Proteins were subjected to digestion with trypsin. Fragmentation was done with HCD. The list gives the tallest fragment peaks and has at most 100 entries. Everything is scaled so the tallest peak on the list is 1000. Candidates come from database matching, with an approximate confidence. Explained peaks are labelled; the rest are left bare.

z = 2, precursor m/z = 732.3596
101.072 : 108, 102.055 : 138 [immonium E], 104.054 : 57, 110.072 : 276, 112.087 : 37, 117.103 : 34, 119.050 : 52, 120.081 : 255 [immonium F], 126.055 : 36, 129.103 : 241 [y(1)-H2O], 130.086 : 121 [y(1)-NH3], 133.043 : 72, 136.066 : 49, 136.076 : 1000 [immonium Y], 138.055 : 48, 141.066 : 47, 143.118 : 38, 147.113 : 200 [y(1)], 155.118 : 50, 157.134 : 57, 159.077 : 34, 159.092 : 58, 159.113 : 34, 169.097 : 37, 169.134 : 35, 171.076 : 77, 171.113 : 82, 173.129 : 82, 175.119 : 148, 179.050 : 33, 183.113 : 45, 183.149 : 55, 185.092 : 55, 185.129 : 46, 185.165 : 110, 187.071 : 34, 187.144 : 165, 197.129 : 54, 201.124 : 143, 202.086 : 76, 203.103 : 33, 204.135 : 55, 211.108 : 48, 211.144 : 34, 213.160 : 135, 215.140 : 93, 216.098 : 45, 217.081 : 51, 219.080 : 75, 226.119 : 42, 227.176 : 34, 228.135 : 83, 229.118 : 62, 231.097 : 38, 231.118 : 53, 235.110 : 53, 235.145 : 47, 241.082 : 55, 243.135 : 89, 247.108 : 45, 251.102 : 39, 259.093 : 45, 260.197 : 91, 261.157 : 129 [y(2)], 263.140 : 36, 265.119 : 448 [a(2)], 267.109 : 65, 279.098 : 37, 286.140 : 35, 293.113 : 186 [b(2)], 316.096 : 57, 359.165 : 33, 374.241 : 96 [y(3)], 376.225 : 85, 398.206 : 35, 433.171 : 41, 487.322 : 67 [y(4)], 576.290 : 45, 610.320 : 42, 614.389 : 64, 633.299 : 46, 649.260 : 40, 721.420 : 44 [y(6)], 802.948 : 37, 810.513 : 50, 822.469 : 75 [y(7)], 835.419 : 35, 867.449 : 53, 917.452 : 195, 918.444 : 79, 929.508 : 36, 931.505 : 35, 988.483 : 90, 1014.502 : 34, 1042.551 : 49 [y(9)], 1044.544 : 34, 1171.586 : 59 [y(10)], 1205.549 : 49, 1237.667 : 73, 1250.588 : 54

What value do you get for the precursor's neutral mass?
First m/z − 1.00728, then × 2: 1462.705 Da.

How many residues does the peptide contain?
Length: 12 residues.

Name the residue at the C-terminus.
Lysine, symbol K.

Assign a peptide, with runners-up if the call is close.
1. YEEGYTSFILNK (near certain, 99%)

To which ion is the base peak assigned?
The m/z 136.076 peak is immonium Y, meaning the immonium ion of tyrosine.

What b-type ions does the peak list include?
b2.

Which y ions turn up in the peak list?
y1, y2, y3, y4, y6, y7, y9 and y10.